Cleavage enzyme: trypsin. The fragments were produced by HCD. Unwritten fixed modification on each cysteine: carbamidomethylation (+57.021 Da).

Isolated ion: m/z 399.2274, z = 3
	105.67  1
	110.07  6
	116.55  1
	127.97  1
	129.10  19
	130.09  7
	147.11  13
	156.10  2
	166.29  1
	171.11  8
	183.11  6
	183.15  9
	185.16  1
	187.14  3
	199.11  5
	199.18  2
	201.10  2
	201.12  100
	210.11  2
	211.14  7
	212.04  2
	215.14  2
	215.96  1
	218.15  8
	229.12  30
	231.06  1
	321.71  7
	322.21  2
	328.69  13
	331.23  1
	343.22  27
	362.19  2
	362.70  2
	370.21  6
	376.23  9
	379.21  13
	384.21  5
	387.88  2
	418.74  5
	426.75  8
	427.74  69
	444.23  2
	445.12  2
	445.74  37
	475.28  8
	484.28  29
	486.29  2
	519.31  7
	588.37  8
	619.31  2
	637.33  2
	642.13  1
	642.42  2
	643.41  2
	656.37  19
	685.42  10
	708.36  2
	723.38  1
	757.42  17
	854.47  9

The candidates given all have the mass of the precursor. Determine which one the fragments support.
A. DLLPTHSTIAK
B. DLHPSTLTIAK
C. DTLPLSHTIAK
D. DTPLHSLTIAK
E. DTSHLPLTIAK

A, namely DLLPTHSTIAK.

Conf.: almost certain, 99%
Peak labels: 201.12 (a2+) | 427.74 (y8++) | 229.12 (b2+) | 484.28 (y9++) | 656.37 (y6+) | 129.10 (y1-H2O+) | 757.42 (y7+) | 379.21 (y7++) | 328.69 (y6++) | 147.11 (y1+) | 854.47 (y8+) | 183.15 (int(LP-CO)) | 171.11 (int(PT-CO)) | 475.28 (y9-H2O++) | 218.15 (y2+) | 519.31 (y5+) | 130.09 (y1-NH3+) | 211.14 (int(LP)) | 110.07 (immonium H) | 370.21 (y7-H2O++) | 418.74 (y8-H2O++) | 199.11 (int(PT)) | 187.14 (int(TI-CO)) | 637.33 (int(PTHSTI)) | 215.14 (int(TI)) | 331.23 (y3+)